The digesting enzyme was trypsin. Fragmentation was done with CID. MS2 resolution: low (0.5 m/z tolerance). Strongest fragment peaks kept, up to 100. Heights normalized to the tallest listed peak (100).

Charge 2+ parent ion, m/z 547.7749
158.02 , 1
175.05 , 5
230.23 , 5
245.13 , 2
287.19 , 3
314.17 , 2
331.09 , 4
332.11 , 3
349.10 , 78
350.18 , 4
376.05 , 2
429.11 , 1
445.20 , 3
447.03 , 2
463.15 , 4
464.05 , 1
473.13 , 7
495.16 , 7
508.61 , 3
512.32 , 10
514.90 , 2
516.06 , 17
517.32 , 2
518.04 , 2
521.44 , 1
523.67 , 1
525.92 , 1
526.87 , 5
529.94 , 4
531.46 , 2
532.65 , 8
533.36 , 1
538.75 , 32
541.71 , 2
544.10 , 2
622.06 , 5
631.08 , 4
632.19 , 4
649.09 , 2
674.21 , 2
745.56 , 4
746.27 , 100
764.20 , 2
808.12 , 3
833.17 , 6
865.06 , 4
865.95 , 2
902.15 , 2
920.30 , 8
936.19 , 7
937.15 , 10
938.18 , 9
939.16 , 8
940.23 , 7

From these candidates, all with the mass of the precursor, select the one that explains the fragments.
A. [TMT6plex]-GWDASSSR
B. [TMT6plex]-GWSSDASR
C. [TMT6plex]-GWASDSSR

C ([TMT6plex]-GWASDSSR).

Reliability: almost certain
Ion assignments:
- y1, 175.05
- b1, 287.19
- y3-H2O, 331.09
- y3, 349.10
- y3 M+1, 350.18
- a2, 445.20
- b2, 473.13
- a3, 516.06
- precursor-H2O++, 538.75
- y6, 622.06
- b4, 631.08
- b5, 746.27
- y7, 808.12
- b6, 833.17
- b7, 920.30